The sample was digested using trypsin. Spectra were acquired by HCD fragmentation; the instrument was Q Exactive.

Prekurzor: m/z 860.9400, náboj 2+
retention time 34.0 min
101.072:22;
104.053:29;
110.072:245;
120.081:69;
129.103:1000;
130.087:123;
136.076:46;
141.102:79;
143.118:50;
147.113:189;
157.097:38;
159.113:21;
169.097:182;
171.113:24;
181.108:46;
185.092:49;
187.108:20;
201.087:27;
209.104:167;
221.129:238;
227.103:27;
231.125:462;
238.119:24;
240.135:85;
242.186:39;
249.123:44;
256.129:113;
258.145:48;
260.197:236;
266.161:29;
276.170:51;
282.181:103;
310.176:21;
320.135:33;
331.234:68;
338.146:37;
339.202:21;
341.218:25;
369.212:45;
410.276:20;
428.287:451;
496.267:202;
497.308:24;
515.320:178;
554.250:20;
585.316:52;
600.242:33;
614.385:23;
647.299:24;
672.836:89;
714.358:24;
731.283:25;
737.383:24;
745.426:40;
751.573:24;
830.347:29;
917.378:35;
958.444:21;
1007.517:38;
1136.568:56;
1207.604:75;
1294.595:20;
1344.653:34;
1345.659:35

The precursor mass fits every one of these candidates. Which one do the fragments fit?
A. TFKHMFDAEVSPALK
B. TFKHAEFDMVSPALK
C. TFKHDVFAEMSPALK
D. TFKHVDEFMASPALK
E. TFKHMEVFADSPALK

B fits best.

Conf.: 99%
Labelled peaks: 129.103 y1-H2O+, 428.287 y4+, 110.072 Imm-H, 221.129 a2+, 260.197 y2+, 496.267 b4-H2O+, 147.113 y1+, 169.097 internal-PA, 515.320 y5+, 209.104 internal-HA, 130.087 y1-NH3+, 256.129 internal-SPA, 282.181 internal-PAL, 672.836 y12++, 141.102 internal-PA-CO, 1207.604 y11+, 120.081 Imm-F, 331.234 y3+, 1136.568 y10+, 585.316 b5+, 276.170 internal-FK, 185.092 internal-SP, 181.108 internal-HA-CO, 369.212 internal-SPAL, 249.123 b2+, 745.426 y7+, 242.186 y2-H2O+, 157.097 internal-SP-CO, 1007.517 y9+, 338.146 internal-HAE, 1345.659 y12+ iso1, 1344.653 y12+, 320.135 internal-HAE-H2O, 104.053 Imm-M, 266.161 internal-KH, 201.087 internal-AE, 238.119 internal-SPA-H2O, 647.299 b11++, 714.358 b6+, 497.308 y5-H2O+, 614.385 y6+, 958.444 b8-H2O+, 159.113 internal-VS-CO, 554.250 b9++, 410.276 y4-H2O+, 187.108 internal-VS